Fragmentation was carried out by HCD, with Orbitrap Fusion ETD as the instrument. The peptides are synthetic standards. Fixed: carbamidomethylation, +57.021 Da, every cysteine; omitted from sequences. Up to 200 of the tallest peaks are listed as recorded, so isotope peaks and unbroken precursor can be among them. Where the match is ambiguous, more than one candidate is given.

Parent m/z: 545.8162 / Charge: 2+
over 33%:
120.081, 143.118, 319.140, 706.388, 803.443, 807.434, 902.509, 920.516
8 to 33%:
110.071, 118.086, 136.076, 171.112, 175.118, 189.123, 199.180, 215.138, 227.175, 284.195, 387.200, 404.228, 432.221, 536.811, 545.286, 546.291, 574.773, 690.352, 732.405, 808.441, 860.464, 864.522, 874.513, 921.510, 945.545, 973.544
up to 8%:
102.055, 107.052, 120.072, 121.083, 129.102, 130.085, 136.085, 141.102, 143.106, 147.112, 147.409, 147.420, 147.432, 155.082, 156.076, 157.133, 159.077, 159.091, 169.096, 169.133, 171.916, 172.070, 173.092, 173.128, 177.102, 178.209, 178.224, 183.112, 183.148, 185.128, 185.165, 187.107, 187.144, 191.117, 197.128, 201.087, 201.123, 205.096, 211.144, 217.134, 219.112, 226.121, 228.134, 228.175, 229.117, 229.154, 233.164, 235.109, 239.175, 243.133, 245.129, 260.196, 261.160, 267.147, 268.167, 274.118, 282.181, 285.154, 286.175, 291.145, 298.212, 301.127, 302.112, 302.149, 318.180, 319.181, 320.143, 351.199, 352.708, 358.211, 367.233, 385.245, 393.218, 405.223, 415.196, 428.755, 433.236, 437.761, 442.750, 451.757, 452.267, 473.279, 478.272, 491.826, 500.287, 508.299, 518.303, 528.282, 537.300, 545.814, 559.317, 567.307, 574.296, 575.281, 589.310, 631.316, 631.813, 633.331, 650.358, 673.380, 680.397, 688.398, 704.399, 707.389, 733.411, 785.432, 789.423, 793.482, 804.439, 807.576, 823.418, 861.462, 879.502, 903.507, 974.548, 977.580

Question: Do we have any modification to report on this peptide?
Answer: No modification to report.

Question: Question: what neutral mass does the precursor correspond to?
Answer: Taking the proton mass 1.00728 off the m/z and then multiplying by 2 gives 1089.618 Da.

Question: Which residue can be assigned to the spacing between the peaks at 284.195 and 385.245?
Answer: The gap is 101.050, which matches threonine (T), residue mass 101.048.

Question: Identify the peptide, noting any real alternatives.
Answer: GLLTFRDVAV (very high)

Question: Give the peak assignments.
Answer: 118.086 y1, 120.081 imm F, 121.083 imm F isotope, 143.118 a2, 171.112 b2, 187.144 internal LT-CO, 189.123 y2, 197.128 internal LT-H2O, 199.180 internal LL-CO, 215.138 internal LT, 227.175 internal LL, 228.175 internal LL isotope, 284.195 b3, 367.233 b4-H2O, 385.245 b4, 393.218 b7-H2O^2, 405.223 internal TFR, 442.750 b8-H2O^2, 451.757 b8^2, 478.272 b9-H2O^2, 508.299 y9-H2O^2, 518.303 internal LTFR, 536.811 prec-H2O^2, 537.300 prec-NH3^2, 545.814 prec^2, 559.317 y5, 706.388 y6, 707.389 y6 isotope, 785.432 b7-H2O, 789.423 y7-H2O, 803.443 b7, 804.439 b7 isotope, 807.434 y7, 808.441 y7 isotope, 874.513 a8, 902.509 b8, 903.507 b8 isotope, 920.516 y8, 921.510 y8 isotope, 945.545 a9, 973.544 b9, 974.548 b9 isotope